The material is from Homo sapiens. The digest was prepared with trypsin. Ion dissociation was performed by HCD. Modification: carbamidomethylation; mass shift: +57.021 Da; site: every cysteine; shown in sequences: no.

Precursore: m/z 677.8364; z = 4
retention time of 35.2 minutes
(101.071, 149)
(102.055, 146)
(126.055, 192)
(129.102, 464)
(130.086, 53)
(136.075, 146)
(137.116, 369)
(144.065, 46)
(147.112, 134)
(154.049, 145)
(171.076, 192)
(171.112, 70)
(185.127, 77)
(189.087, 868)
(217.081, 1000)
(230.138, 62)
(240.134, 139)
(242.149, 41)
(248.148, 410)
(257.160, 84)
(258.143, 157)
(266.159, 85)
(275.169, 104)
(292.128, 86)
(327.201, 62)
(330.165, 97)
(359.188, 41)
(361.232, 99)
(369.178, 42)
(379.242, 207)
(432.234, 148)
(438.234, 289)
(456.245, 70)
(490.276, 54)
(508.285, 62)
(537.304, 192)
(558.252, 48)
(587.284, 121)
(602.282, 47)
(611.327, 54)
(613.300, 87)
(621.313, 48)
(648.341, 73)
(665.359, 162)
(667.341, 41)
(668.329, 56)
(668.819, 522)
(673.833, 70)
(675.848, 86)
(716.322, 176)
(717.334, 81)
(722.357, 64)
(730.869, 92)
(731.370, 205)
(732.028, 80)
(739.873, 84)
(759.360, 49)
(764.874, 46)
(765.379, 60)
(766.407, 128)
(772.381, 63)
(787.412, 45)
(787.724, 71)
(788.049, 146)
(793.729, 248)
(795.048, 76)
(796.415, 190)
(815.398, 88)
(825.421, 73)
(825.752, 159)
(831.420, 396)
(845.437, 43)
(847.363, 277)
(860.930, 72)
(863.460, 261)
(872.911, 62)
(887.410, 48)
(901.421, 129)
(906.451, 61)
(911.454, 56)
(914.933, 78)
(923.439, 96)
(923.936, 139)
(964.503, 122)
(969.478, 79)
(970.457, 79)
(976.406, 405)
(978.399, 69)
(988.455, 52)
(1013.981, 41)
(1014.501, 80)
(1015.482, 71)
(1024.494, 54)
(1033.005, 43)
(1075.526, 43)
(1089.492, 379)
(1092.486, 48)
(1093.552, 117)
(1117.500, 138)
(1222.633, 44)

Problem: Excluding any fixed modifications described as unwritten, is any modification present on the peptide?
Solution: No, none to report.

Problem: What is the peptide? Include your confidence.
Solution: SEIGEKQDTELQEKETPTQVYQK (0.99)

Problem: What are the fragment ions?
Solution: 217.08: b2, 189.09: a2, 129.10: y1-H2O, 831.42: y21³⁺, 438.23: y3, 863.46: y7, 793.73: y20³⁺, 731.37: y12-NH3²⁺, 537.30: y4, 796.42: y13²⁺, 665.36: y5, 258.14: y2-NH3, 101.07: Imm-Q, 432.23: y7²⁺, 136.08: Imm-Y, 102.06: Imm-E, 923.94: b16²⁺ iso1, 1117.50: b10, 147.11: y1, 766.41: y6, 964.50: y8, 1093.55: y9, 275.17: y2, 330.17: b3, 923.44: b16²⁺, 730.87: y12-H2O²⁺, 292.13: int(YQ), 675.85: y11²⁺, 257.16: y2-H2O, 739.87: y12²⁺, 970.46: b9-H2O, 914.93: b16-NH3²⁺, 648.34: y5-NH3, 860.93: y14²⁺, 171.11: int(IG), 456.25: int(KETP), 772.38: b7, 872.91: b15²⁺, 911.45: y15²⁺, 1024.49: y17-NH3²⁺, 611.33: y10²⁺, 130.09: y1-NH3, 988.46: b9, 887.41: b8, 787.41: y13-H2O²⁺, 1075.53: y9-H2O, 1033.01: y17²⁺, 369.18: b4-H2O, 1013.98: b18-NH3²⁺, 242.15: int(LQ), 667.34: y11-NH3²⁺